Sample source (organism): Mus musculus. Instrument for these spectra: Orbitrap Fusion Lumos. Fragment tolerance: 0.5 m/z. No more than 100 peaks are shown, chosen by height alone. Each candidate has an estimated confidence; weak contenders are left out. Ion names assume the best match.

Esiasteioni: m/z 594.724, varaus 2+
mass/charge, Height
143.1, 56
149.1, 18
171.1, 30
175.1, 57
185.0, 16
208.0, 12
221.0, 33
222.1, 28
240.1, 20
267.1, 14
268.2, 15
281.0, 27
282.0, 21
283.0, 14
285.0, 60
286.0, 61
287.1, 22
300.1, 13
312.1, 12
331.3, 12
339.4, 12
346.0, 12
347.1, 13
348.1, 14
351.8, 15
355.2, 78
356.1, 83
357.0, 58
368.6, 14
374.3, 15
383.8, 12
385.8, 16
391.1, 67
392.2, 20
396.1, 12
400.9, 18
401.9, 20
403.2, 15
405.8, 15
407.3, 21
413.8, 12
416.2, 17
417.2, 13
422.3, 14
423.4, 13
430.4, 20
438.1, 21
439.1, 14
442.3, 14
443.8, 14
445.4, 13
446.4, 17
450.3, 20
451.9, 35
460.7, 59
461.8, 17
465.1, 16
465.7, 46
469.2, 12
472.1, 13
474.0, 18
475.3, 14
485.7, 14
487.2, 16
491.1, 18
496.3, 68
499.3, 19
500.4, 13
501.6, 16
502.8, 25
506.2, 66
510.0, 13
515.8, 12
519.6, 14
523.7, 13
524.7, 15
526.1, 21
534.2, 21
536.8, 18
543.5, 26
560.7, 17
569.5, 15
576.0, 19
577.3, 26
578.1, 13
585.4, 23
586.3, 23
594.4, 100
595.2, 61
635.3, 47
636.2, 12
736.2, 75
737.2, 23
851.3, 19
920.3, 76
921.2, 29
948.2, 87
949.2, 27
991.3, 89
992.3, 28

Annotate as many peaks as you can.
175.1 y1
391.1 y3
506.2 y4
635.3 y5
736.2 y6
851.3 y7
171.1 b2
920.3 y8-98
460.7 y8-98(2+)
991.3 y9-98
496.3 y9-98(2+)
240.1 b3-98
355.2 b4-98
143.1 a2
392.2 y3 13C
636.2 y5 13C
737.2 y6 13C
921.2 y8-98 13C
992.3 y9-98 13C

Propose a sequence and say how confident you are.
#1 VAS[+79.9663]DTEDTDR 99%

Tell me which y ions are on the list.
y1, y3, y4, y5, y6 and y7.

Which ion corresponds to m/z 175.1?
The signal at m/z 175.1 is annotated y1: the last residue (R), charge 1+.

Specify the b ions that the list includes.
b2.

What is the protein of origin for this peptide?
Arginine-glutamic acid dipeptide repeats protein (Rere, Q80TZ9), residues 654 to 663.